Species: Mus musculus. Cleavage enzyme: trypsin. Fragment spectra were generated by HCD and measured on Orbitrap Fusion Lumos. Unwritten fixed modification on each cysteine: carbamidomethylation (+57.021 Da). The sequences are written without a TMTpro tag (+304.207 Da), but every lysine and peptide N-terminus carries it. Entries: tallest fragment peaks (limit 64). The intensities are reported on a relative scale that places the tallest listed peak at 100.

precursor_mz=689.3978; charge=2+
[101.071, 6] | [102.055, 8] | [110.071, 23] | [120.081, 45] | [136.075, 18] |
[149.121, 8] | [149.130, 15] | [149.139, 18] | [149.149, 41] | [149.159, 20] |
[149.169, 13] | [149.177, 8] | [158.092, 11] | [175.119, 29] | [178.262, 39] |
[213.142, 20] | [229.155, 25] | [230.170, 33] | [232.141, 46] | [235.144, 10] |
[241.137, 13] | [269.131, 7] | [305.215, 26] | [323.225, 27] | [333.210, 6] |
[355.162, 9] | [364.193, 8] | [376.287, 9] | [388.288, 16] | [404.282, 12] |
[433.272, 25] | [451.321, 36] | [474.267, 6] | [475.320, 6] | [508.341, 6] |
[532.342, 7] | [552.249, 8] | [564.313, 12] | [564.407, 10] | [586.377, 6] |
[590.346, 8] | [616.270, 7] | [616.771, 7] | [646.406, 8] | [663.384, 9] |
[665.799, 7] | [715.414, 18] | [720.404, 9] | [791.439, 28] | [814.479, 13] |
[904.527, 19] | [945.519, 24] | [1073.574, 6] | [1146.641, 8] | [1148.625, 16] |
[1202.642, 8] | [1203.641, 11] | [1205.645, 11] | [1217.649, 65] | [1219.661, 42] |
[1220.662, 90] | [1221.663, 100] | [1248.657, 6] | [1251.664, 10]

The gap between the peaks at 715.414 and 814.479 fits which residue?
The interval measures 99.065 and matches valine (V), residue mass 99.068.

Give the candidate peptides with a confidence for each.
1. QMVGALLEGR (99%)

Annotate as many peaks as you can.
232.141 is y2, 175.119 is y1, 791.439 is b5, 305.215 is cleaved tag, 433.272 is b1, 945.519 is y9, 904.527 is b6, 715.414 is y7, 814.479 is y8, 564.313 is b2, 158.092 is y1-NH3, 720.404 is b4, 663.384 is b3, 102.055 is immonium E, 1146.641 is b8, 474.267 is y4, 101.071 is immonium Q

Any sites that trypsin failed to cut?
None.